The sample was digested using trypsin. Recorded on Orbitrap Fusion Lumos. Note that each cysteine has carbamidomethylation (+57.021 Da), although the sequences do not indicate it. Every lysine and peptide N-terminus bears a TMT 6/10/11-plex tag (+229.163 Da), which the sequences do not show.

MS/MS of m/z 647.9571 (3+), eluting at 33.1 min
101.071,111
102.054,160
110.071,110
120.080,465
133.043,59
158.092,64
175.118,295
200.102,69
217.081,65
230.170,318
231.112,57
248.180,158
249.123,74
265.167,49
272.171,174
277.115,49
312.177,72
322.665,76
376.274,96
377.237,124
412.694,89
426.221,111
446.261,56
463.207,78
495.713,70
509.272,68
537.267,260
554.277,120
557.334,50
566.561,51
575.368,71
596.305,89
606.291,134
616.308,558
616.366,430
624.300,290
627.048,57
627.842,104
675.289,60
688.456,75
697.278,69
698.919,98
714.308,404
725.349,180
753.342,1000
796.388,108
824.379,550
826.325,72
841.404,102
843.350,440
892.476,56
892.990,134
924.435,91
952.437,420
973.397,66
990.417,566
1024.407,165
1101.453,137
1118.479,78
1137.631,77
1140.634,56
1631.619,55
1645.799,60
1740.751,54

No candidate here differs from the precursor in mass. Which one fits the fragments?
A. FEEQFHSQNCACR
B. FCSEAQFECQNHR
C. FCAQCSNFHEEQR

Select B (FCSEAQFECQNHR). The b and y ions that match come to 2 for A, 15 for B and 3 for C.

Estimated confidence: very high
Peak annotations:
- 101.071: imm. Q
- 102.054: imm. E
- 110.071: imm. H
- 120.080: imm. F
- 133.043: imm. C(cam)
- 158.092: y(1)-17
- 175.118: y(1)
- 200.102: internal AQ
- 217.081: internal SE
- 230.170: cleaved tag
- 249.123: internal FE-28
- 277.115: internal FE
- 312.177: y(2)
- 377.237: b(1)
- 426.221: y(3)
- 495.713: y(7)^2
- 509.272: a(2)
- 537.267: b(2)
- 554.277: y(4)
- 596.305: a(3)
- 606.291: b(3)-18
- 624.300: b(3)
- 697.278: y(5)-17
- 714.308: y(5)
- 725.349: a(4)
- 753.342: b(4)
- 796.388: a(5)
- 824.379: b(5)
- 826.325: y(6)-17
- 843.350: y(6)
- 952.437: b(6)
- 973.397: y(7)-17
- 990.417: y(7)
- 1101.453: y(8)-17
- 1118.479: y(8)